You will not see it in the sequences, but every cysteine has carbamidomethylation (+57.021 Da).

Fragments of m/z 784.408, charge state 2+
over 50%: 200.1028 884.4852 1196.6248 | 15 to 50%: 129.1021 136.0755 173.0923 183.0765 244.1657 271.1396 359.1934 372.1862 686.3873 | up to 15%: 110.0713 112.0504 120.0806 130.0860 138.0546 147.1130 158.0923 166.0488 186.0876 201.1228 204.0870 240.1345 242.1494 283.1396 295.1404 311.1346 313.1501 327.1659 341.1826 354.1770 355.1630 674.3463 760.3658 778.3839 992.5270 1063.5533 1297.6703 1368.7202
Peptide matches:
1. AQATPSQPLQSSQPK (confidence 99%)
Modified residues: none
Calculated mass: 1566.8002 Da
Bond coverage: 7 of 14
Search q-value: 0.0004
Protein: AP2-associated protein kinase 1 (Aak1, Q3UHJ0)
Position in protein: 420-434
Protein's organism: Mus musculus
Precursor neutral mass: 1566.801 Da
Residues whose order the peaks leave open: A1-Q2, P5-Q7, P8-L9, Q10-Q13
Annotation: 147.1130 y1; 244.1657 y2; 674.3463 y6; 884.4852 y8; 1196.6248 y11; 1297.6703 y12; 1368.7202 y13; 200.1028 b2; 271.1396 b3; 372.1862 b4; 129.1021 y1-H2O; 130.0860 y1-NH3; 183.0765 b2-NH3; 354.1770 b4-H2O; 355.1630 b4-NH3; 173.0923 int(AT); 242.1494 int(LQ); 295.1404 int(PSQ-H2O); 313.1501 int(PSQ)

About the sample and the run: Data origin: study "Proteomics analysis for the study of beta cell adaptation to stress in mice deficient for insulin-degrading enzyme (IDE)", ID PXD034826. The biological source of the sample is Mus musculus. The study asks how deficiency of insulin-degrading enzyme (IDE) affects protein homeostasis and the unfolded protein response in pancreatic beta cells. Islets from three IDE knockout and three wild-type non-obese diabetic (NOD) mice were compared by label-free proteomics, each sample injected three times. Sample details: strain: NOD; material: pancreatic islets. The digestion used trypsin. Mass spectrometer used: timsTOF. Note that fragments of known charge are reported as if singly charged.